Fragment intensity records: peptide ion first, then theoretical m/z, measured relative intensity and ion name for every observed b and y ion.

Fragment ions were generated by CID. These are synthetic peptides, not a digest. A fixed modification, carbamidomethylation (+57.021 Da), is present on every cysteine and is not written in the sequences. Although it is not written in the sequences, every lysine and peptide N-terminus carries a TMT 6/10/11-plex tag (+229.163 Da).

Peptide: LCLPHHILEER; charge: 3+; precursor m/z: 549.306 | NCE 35
```text
175.1190; 0.108 <y1>,
304.1616; 0.709 <y2>,
343.2543; 0.021 <b1>,
398.7192; 0.376 <y6²⁺>,
425.7440; 0.204 <b5²⁺>,
433.2041; 0.054 <y3>,
467.2487; 0.032 <y7²⁺>,
494.2734; 0.839 <b6²⁺>,
503.2849; 0.108 <b2>,
515.7751; 0.086 <y8²⁺>,
546.2882; 0.021 <y4>,
607.3575; 0.204 <b8²⁺>,
616.3690; 0.290 <b3>,
652.3324; 0.118 <y10²⁺>,
659.3723; 0.548 <y5>,
671.8788; 1.000 <b9²⁺>,
713.4218; 0.054 <b4>,
736.4001; 0.355 <b10²⁺>,
796.4312; 0.301 <y6>,
850.4807; 0.495 <b5>,
933.4901; 0.032 <y7>,
1030.5428; 0.011 <y8>
```

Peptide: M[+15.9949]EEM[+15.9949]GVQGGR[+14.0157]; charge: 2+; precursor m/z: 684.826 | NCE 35
```text
246.1561; 0.100 <y2>,
294.1666; 0.010 <y6²⁺>,
303.1775; 0.150 <y3>,
367.6843; 0.060 <y7²⁺>,
377.2056; 0.320 <b1>,
431.2361; 0.250 <y4>,
432.2056; 0.120 <y8²⁺>,
496.7269; 0.130 <y9²⁺>,
506.2482; 0.940 <b2>,
530.3045; 0.240 <y5>,
587.3260; 0.340 <y6>,
635.2908; 1.000 <b3>,
734.3614; 0.440 <y7>,
782.3262; 0.200 <b4>,
839.3477; 0.200 <b5>,
863.4040; 0.460 <y8>,
938.4161; 0.380 <b6>,
992.4466; 0.280 <y9>,
1066.4746; 0.400 <b7>,
1123.4961; 0.080 <b8>,
1180.5176; 0.480 <b9>
```

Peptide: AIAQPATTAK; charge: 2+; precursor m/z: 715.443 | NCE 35
```text
301.2073; 0.170 <b1>,
376.2757; 0.150 <y1>,
414.2914; 0.230 <b2>,
447.3128; 0.080 <y2>,
473.2820; 0.020 <y7²⁺>,
485.3285; 0.280 <b3>,
548.3605; 0.090 <y3>,
613.3871; 0.760 <b4>,
649.4082; 0.120 <y4>,
720.4453; 0.030 <y5>,
781.4769; 0.060 <b6>,
817.4981; 1.000 <y6>,
882.5247; 0.050 <b7>,
945.5566; 0.120 <y7>,
983.5723; 0.030 <b8>,
1016.5938; 0.280 <y8>,
1054.6094; 0.050 <b9>,
1129.6779; 0.100 <y9>
```

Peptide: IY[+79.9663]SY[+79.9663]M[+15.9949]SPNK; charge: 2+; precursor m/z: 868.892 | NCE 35
```text
343.2543; 0.250 <b1>,
376.2757; 0.270 <y1>,
490.3187; 0.080 <y2>,
576.2539; 0.010 <y7²⁺>,
586.2839; 0.330 <b2>,
587.3714; 0.830 <y3>,
673.3160; 0.040 <b3>,
674.4034; 0.320 <y4>,
697.7687; 0.010 <y8²⁺>,
821.4388; 1.000 <y5>,
916.3456; 0.100 <b4>,
1063.3810; 0.120 <b5>,
1064.4685; 0.090 <y6>,
1150.4131; 0.060 <b6>,
1151.5005; 0.260 <y7>,
1247.4658; 0.050 <b7>,
1361.5088; 0.140 <b8>,
1394.5302; 0.160 <y8>
```